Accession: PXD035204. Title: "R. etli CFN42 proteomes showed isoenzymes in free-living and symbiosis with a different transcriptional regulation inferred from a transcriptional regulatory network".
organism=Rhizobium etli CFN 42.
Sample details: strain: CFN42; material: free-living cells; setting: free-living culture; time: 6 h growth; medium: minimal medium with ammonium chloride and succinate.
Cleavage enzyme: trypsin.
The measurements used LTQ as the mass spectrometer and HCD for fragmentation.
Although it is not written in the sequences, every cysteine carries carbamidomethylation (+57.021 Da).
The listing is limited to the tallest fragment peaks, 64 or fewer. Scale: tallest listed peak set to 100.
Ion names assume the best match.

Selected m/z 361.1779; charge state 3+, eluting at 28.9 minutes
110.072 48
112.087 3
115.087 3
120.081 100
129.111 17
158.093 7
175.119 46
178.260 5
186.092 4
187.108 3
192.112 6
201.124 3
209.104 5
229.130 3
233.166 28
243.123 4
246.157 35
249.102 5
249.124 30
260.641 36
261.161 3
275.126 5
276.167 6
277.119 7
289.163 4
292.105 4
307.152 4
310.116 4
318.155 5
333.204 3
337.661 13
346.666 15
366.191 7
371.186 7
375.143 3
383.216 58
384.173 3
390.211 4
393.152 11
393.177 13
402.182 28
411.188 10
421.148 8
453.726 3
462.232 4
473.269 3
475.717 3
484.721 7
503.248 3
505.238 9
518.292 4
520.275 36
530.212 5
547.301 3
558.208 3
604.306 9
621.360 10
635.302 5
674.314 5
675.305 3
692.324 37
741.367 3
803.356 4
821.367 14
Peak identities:
- 110.07: immonium H
- 112.09: immonium R-NH3
- 120.08: immonium F
- 158.09: y(1)-NH3
- 175.12: y(1)
- 192.11: y(3)++
- 209.10: int(HA)
- 229.13: y(2)-NH3
- 233.17: a(2)
- 246.16: y(2)
- 249.12: int(FE-CO)
- 260.64: y(4)++
- 261.16: b(2)
- 275.13: int(HH)
- 277.12: int(FE)
- 310.12: int(GDH)
- 318.16: y(5)++
- 337.66: y(6)-H2O++
- 346.67: y(6)++
- 366.19: y(3)-NH3
- 383.22: y(3)
- 402.18: y(7)-H2O++
- 411.19: y(7)++
- 475.72: y(8)-H2O++
- 484.72: y(8)++
- 503.25: y(4)-NH3
- 520.28: y(4)
- 635.30: y(5)
- 674.31: y(6)-H2O
- 692.32: y(6)
- 803.36: y(7)-H2O
- 821.37: y(7)
Match: LFEGDHHAR - very high, 99%
Elemental formula: C47H68N16O14 | Mass error: +1.6 ppm | Explained intensity: 78% | Backbone bonds with an ion: 8 of 8 | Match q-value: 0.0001 | From protein: Ribosomal RNA large subunit methyltransferase J (rlmJ, Q2KA50) | Protein positions: 132-140 | Protein's organism: Rhizobium etli | Precursor neutral mass: 1080.512 Da